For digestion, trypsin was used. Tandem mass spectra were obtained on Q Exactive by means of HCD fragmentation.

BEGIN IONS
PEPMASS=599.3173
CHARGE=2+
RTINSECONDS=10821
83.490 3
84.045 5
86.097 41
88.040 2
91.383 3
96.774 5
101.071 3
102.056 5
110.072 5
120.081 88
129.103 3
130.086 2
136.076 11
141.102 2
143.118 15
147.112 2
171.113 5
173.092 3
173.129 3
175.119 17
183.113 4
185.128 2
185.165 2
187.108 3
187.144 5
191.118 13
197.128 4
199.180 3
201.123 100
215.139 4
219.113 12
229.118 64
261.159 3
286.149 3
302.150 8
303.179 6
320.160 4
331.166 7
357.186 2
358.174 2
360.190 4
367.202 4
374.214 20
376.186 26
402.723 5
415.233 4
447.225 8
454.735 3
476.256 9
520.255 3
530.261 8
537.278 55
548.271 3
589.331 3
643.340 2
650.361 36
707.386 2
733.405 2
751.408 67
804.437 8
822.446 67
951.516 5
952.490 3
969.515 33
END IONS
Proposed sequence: DLFATLYAQR
Est. probability: 0.99
Not ruled out: n/a
Mods: none | Precursor error: +0.9 ppm | Share of listed intensity explained: 89% | Cleavages seen: 8 of 9 | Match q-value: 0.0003
Assignments: 175.119 (y1), 303.179 (y2), 374.214 (y3), 537.278 (y4), 650.361 (y5), 751.408 (y6), 822.446 (y7), 969.515 (y8), 229.118 (b2), 376.186 (b3), 447.225 (b4), 548.271 (b5), 286.149 (y2-NH3), 357.186 (y3-NH3), 520.255 (y4-NH3), 733.405 (y6-H2O), 367.202 (y6-H2O(2+)), 804.437 (y7-H2O), 402.723 (y7-H2O(2+)), 952.490 (y8-NH3), 476.256 (y8-H2O(2+)), 358.174 (b3-H2O), 530.261 (b5-H2O), 643.340 (b6-H2O), 88.040 (a1), 201.123 (a2), 173.092 (internal-AT), 187.144 (internal-TL-CO), 191.118 (internal-FA-CO), 197.128 (internal-TL-H2O), 215.139 (internal-TL), 219.113 (internal-FA), 261.159 (internal-LF), 302.150 (internal-FAT-H2O), 320.160 (internal-FAT), 84.045 (immonium Q-NH3), 86.097 (immonium L/I), 101.071 (immonium Q), 120.081 (immonium F), 136.076 (immonium Y)